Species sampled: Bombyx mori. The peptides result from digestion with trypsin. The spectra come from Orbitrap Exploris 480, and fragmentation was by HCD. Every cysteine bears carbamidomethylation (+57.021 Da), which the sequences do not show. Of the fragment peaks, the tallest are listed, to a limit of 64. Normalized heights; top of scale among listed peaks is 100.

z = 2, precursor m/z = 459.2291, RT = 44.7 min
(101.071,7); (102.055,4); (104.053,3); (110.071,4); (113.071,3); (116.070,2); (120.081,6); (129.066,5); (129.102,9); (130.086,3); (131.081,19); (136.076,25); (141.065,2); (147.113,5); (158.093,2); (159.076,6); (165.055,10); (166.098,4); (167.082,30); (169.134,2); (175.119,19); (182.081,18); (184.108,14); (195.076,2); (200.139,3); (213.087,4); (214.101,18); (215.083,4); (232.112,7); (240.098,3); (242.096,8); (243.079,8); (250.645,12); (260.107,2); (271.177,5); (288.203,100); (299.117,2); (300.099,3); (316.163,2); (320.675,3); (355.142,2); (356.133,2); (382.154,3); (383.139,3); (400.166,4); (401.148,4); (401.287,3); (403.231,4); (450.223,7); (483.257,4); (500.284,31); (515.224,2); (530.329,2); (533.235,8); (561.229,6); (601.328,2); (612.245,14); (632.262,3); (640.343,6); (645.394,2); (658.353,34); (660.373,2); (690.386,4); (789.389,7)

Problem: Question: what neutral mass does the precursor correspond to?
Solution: By the relation M = (m/z − 1.00728) × 2, M is 916.444 Da.

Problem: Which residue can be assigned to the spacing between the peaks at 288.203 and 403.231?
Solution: The spacing of 115.028 matches aspartate (D), whose residue mass is 115.027.

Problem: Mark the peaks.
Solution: 101.071 is a1, 104.053 is imm M, 131.081 is internal GT-CO, 141.065 is internal GT-H2O, 158.093 is y1-NH3, 159.076 is internal GT, 175.119 is y1, 213.087 is internal PD, 232.112 is a2, 242.096 is b2-H2O, 243.079 is b2-NH3, 250.645 is y4^2+, 260.107 is b2, 271.177 is y2-NH3, 288.203 is y2, 299.117 is b3-H2O, 300.099 is b3-NH3, 320.675 is y6-H2O^2+, 400.166 is b4-H2O, 401.148 is b4-NH3, 403.231 is y3, 450.223 is precursor-H2O^2+, 483.257 is y4-NH3, 500.284 is y4, 515.224 is b5, 601.328 is y5, 612.245 is b6-H2O, 640.343 is y6-H2O, 658.353 is y6, 789.389 is y7

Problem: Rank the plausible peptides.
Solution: QMGTPDIR
Confidence in the match: very strong
Alternatives: n/a

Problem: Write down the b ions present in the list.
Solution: b2 and b5.